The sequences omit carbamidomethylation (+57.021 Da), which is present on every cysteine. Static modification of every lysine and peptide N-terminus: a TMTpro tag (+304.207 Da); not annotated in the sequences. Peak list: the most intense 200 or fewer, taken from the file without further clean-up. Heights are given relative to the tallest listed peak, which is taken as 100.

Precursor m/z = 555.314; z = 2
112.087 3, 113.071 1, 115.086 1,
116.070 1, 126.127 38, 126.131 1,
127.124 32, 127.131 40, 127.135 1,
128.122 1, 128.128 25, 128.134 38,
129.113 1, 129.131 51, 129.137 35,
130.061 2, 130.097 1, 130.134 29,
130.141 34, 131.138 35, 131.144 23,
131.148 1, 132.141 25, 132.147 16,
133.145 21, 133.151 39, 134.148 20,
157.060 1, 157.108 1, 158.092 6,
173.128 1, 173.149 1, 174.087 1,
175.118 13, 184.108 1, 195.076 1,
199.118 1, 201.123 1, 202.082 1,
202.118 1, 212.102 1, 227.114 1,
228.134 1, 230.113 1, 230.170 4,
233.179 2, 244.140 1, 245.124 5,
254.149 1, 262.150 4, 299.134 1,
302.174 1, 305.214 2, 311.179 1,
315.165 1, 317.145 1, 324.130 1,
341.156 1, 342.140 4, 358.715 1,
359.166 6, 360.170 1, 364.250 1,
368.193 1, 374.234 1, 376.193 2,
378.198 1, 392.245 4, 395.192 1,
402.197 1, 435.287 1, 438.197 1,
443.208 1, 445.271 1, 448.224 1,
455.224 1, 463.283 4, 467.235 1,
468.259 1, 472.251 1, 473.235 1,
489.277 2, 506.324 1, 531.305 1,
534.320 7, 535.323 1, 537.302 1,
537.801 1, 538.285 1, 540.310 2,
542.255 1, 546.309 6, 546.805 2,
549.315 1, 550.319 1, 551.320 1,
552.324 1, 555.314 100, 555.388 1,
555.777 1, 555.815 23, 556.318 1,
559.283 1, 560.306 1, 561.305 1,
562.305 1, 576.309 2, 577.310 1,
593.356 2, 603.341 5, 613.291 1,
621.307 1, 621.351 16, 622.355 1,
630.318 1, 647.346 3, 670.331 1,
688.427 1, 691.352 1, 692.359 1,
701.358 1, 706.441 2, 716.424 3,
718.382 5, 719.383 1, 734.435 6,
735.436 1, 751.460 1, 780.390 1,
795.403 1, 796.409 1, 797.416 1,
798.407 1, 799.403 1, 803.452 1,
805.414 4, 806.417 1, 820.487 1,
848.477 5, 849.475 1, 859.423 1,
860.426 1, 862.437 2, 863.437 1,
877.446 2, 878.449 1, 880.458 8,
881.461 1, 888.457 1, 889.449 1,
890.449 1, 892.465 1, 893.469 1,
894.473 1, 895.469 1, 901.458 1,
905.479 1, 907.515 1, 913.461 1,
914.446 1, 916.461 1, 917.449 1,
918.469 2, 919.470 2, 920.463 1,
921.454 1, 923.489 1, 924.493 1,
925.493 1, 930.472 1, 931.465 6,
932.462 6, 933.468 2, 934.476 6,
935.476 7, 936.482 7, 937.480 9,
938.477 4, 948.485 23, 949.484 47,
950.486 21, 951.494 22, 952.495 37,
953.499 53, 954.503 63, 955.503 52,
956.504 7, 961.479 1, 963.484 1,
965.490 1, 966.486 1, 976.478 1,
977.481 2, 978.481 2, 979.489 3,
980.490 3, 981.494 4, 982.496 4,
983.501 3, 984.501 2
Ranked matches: {"SAASLNSR": 0.99}
Formula: C39[13C]7H81N13[15N]2O16 | Calculated mass: 1108.6161 Da | Bonds covered: 7 of 7 | Source protein: Serine protease 1 (PRSS1, P00760) | Location: 115-122 | Order taken from the database: none
Identified fragments: 112.087 (immonium R-NH3), 126.127 (tag reporter), 126.131 (tag reporter), 127.124 (tag reporter), 127.131 (tag reporter), 127.135 (tag reporter), 128.122 (tag reporter), 128.128 (tag reporter), 128.134 (tag reporter), 129.113 (immonium R), 129.131 (tag reporter), 129.137 (tag reporter), 130.134 (tag reporter), 130.141 (tag reporter), 131.138 (tag reporter), 131.144 (tag reporter), 131.148 (tag reporter), 132.141 (tag reporter), 132.147 (tag reporter), 133.145 (tag reporter), 133.151 (tag reporter), 134.148 (tag reporter), 157.108 (y_1-H2O), 158.092 (y_1-NH3), 175.118 (y_1), 212.102 (internal-AAS-H2O), 230.113 (internal-AAS), 244.140 (y_2-H2O), 245.124 (y_2-NH3), 262.150 (y_2), 305.214 (cleaved tag), 315.165 (internal-SLN), 359.166 (y_3-NH3), 360.170 (y_3-NH3 isotope), 364.250 (a_1), 376.193 (y_3), 392.245 (b_1), 402.197 (internal-SLNS), 435.287 (a_2), 445.271 (b_2-H2O), 463.283 (b_2), 472.251 (y_4-NH3), 489.277 (y_4), 506.324 (a_3), 534.320 (b_3), 535.323 (b_3 isotope), 546.309 (parent-H2O++), 555.314 (parent++), 555.815 (parent++ isotope), 556.318 (parent++ 2nd isotope), 559.283 (y_5-NH3), 576.309 (y_5), 577.310 (y_5 isotope), 593.356 (a_4), 603.341 (b_4-H2O), 621.351 (b_4), 622.355 (b_4 isotope), 630.318 (y_6-NH3), 647.346 (y_6), 701.358 (y_7-NH3), 706.441 (a_5), 716.424 (b_5-H2O), 718.382 (y_7), 719.383 (y_7 isotope), 734.435 (b_5), 735.436 (b_5 isotope), 820.487 (a_6), 848.477 (b_6), 849.475 (b_6 isotope)

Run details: The sample comes from Homo sapiens. For digestion, trypsin was used. Instrument used: Orbitrap Exploris 480. Fragmentation used: HCD.